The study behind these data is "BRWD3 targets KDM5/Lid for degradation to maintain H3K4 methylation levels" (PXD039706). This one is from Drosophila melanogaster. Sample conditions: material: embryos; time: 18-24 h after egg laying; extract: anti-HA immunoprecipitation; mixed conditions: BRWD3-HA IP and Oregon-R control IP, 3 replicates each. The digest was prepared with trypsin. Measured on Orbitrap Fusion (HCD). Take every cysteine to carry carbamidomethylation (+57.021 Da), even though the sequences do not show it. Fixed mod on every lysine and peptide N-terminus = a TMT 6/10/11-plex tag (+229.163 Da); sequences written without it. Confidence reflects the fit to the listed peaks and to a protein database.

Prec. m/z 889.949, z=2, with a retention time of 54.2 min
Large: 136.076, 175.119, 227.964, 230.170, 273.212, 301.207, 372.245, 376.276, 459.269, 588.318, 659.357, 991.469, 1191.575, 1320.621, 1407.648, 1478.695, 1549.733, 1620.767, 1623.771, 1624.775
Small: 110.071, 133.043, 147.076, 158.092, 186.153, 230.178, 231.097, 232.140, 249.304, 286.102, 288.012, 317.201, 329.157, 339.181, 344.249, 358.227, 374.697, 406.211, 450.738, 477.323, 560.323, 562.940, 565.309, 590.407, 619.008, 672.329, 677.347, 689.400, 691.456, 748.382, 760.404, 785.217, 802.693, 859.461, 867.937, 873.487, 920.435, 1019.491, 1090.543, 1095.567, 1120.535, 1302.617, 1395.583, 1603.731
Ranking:
* AASEATCAVTELNGR - secure
Modified residues: only the fixed ones; Calculated monoisotopic mass: 1777.8832 Da; Explained intensity: 52%; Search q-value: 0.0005; Neutral mass: 1777.883 Da; Peptide ends: one end was not made by the enzyme
Peak labels: intact tag = 230.17; y1 = 175.12; b1 = 301.21; b4 = 588.32; b8 = 991.47; b10 = 1191.58; b11 = 1320.62; y14 = 1478.70; y13 = 1407.65; b2 = 372.25; b5 = 659.36; a1 = 273.21; b7 = 920.44; y1-NH3 = 158.09; b9 = 1090.54; b6 = 760.40; y9 = 1019.49; y10 = 1120.54; y8 = 859.46; a4 = 560.32; a2 = 344.25; y6-NH3 = 672.33; y2 = 232.14; int(TE) = 231.10; imm C(cam) = 133.04; b11-H2O = 1302.62; y3-NH3 = 329.16